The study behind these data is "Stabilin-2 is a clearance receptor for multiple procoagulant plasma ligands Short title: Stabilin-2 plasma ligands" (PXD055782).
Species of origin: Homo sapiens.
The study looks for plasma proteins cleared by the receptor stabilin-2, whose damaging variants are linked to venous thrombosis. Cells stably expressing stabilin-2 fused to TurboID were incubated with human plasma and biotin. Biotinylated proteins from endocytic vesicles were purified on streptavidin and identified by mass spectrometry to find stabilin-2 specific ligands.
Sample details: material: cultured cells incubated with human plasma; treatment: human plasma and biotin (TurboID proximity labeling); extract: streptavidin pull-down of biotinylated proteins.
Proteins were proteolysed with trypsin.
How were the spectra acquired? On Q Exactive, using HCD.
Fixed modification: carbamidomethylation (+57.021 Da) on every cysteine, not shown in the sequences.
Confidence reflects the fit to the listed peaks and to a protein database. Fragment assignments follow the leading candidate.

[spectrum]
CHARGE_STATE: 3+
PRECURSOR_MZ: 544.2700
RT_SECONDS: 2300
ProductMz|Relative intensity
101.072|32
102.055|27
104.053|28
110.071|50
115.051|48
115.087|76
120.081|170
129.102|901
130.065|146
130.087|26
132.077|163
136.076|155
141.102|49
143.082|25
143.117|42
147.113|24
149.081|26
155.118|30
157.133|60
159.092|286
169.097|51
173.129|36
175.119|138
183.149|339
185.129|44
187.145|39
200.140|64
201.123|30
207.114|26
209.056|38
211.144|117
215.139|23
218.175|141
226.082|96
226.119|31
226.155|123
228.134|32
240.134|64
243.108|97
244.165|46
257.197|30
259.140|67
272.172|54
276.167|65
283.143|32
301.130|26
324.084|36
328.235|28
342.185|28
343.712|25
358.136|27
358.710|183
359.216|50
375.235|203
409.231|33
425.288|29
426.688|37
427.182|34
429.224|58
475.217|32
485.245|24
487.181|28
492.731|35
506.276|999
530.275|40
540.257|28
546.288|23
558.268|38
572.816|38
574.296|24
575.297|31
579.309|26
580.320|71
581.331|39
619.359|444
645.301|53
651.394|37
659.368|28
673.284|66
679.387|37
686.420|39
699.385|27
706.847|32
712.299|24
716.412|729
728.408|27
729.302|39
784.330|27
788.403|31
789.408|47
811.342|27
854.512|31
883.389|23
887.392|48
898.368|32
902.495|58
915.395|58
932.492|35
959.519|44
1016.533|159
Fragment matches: 101.072: Imm-Q, 102.055: Imm-E, 104.053: Imm-M, 115.051: int GG, 159.092: Imm-W, 173.129: int VT-CO, 175.119: y1, 183.149: int PI-CO, 201.123: int VT, 211.144: int PI, 226.082: b2-NH3, 243.108: b2, 259.140: y2-NH3, 276.167: y2, 301.130: int GGW, 342.185: int PIM, 358.136: b3, 358.710: y6++, 375.235: y3, 429.224: int KGGW, 487.181: b4, 506.276: y4, 572.816: y10++, 619.359: y5, 699.385: y6-NH3, 716.412: y6, 898.368: b8-NH3, 902.495: y7, 915.395: b8, 959.519: y8, 1016.533: y9
Best candidate: NQDEKGGWPIMVTR
Confidence in the match: 99%
Runners-up: -
Modified residues: none; Elemental formula: C70H111N21O22S; Monoisotopic mass: 1629.7933 Da; Precursor mass error: -3.2 ppm; Explained intensity: 52%; Species: Homo sapiens; Residues whose order the peaks leave open: N1-Q2